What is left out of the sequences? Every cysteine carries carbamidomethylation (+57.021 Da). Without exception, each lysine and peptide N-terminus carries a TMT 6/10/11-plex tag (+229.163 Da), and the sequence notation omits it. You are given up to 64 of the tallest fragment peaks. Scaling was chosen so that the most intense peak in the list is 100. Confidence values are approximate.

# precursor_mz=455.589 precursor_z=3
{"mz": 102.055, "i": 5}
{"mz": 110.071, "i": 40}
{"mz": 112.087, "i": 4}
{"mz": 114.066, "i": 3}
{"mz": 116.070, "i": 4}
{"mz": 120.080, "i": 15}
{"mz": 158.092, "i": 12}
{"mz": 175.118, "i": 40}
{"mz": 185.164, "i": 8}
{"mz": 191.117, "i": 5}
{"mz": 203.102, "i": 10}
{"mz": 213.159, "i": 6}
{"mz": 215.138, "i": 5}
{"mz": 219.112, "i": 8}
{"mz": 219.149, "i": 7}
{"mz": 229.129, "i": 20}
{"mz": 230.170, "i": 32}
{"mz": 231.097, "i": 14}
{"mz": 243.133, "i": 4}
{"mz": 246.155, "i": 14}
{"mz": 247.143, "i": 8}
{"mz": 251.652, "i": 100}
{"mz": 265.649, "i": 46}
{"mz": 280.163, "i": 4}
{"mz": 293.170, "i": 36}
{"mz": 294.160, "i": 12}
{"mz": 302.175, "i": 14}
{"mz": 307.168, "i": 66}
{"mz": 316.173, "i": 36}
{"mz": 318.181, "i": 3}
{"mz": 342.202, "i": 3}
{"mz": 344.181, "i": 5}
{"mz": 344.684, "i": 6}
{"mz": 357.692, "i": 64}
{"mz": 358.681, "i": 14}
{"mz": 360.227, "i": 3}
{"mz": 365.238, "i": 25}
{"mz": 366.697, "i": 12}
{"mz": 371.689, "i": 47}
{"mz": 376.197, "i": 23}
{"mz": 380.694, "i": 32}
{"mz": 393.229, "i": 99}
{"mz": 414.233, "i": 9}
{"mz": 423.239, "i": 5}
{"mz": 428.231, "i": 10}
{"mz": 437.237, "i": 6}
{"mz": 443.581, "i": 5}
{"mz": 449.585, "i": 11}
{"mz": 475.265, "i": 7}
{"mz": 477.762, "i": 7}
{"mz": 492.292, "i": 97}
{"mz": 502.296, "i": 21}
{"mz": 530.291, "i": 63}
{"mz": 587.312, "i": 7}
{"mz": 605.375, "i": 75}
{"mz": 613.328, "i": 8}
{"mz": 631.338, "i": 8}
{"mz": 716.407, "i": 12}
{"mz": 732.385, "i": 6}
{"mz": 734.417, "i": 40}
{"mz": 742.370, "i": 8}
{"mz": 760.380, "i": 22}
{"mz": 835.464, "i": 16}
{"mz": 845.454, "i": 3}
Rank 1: YHTEIVFAR
Posterior probability: 99%
Intensity explained: 78%
Bonds covered: 7 of 8
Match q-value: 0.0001
Taxon: Felis catus
Observed mass: 1363.745 Da
Matched peaks: immonium E 102.055, immonium H 110.071, immonium R-NH3 112.087, immonium F 120.080, y1-NH3 158.092, y1 175.118, int(IV-CO) 185.164, int(FA-CO) 191.117, int(TE-CO) 203.102, int(IV) 213.159, int(EI-CO) 215.138, int(FA) 219.112, int(VF-CO) 219.149, y2-NH3 229.129, whole tag 230.170, int(TE) 231.097, int(EI) 243.133, y2 246.155, int(VF) 247.143, b2^2 265.649, b3-H2O^2 307.168, b3^2 316.173, int(VFA) 318.181, int(EIV) 342.202, int(TEI) 344.181, int(IVF) 360.227, a1 365.238, b4-H2O^2 371.689, y3-NH3 376.197, b4^2 380.694, b1 393.229, b5-H2O^2 428.231, b5^2 437.237, parent-H2O^3 449.585, y4-NH3 475.265, b6-H2O^2 477.762, y4 492.292, a2 502.296, b2 530.291, y5 605.375, b3-H2O 613.328, b3 631.338, y6-H2O 716.407, a4 732.385, y6 734.417, b4-H2O 742.370, b4 760.380, y7 835.464

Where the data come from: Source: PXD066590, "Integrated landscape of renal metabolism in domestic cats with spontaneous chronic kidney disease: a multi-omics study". Sample origin: Felis catus. Recorded for this sample: material: kidney cortex. Proteolytic enzyme: trypsin. These spectra were measured on Orbitrap Fusion Lumos.